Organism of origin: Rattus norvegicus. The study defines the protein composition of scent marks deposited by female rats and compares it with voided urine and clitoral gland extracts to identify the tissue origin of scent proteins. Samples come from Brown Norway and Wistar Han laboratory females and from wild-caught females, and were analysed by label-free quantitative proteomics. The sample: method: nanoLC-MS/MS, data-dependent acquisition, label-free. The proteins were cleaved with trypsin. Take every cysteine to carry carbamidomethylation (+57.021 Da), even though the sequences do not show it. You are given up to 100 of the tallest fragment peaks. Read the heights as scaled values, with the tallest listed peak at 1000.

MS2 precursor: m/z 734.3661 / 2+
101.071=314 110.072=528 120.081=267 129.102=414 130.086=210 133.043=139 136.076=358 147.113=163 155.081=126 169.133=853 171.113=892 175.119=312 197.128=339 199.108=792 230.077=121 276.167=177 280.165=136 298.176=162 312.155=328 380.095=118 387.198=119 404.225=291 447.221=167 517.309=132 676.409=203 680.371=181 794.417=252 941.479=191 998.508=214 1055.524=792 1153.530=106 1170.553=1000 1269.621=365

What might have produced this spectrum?
TPVDGGFNYIQTR, 99%

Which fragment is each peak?
175.119 [y_1+]; 276.167 [y_2+]; 404.225 [y_3+]; 517.309 [y_4+]; 680.371 [y_5+]; 794.417 [y_6+]; 941.479 [y_7+]; 998.508 [y_8+]; 1055.524 [y_9+]; 1170.553 [y_10+]; 1269.621 [y_11+]; 199.108 [b_2+]; 298.176 [b_3+]; 387.198 [y_3-NH3+]; 1153.530 [y_10-NH3+]; 280.165 [b_3-H2O+]; 171.113 [a_2+]; 169.133 [int. PV-CO]; 197.128 [int. PV]; 230.077 [int. DGG]; 312.155 [int. PVD]; 101.071 [imm(Q)]; 120.081 [imm(F)]; 136.076 [imm(Y)]

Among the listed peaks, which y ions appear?
y1, y2, y3, y4, y5, y6, y7, y8, y9, y10 and y11.

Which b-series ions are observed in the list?
b2 and b3.

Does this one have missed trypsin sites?
No missed cleavages.